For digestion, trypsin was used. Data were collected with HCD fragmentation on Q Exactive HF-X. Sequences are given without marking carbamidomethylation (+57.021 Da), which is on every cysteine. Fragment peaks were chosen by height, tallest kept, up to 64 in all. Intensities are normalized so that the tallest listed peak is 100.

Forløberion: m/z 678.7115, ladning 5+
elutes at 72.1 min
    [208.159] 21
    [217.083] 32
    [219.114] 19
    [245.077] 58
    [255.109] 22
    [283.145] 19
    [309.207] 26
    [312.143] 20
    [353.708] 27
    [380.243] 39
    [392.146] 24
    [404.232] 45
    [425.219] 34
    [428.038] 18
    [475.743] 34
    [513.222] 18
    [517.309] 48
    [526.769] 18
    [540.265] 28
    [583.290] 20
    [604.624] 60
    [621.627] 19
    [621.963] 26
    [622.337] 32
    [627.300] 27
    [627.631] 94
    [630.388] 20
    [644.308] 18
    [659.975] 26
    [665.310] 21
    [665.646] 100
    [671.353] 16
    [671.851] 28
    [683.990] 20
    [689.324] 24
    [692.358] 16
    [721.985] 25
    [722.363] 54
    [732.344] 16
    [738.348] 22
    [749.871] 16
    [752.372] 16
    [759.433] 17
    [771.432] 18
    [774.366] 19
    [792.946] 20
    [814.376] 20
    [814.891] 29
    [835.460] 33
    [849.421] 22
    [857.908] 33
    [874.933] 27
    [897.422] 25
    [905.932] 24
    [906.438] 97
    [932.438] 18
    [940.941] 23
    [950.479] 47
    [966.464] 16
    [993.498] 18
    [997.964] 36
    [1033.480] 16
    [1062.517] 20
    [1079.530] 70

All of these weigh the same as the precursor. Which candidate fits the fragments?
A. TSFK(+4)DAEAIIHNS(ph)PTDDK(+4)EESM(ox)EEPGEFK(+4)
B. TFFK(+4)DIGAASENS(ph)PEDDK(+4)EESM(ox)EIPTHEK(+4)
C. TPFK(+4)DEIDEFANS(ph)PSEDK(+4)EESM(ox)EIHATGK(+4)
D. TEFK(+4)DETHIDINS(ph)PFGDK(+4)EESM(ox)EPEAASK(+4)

Candidate C, TPFK(+4)DEIDEFANS(ph)PSEDK(+4)EESM(ox)EIHATGK(+4). b and y ions that find a matching peak: 1 for A, 0 for B, 19 for C and 2 for D.

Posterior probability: 0.99
Annotated peaks: 906.438: y16++ | 1079.530: b9 | 604.624: y16+++ | 245.077: internal DE | 722.363: b6 | 517.309: y5 | 950.479: b8 | 380.243: y4 | 997.964: y18-H3PO4++ | 475.743: b8++ | 857.908: y15++ | 835.460: b7 | 217.083: internal SE | 540.265: b9++ | 309.207: y3 | 897.422: b16-H3PO4++ | 721.985: y19+++ | 392.146: internal DEF | 940.941: y17-H3PO4++ | 208.159: y2 | 630.388: y6 | 219.114: internal FA | 993.498: y9 | 759.433: y7 | 749.871: y13++ | 692.358: y12++ | 1033.480: y19-H3PO4++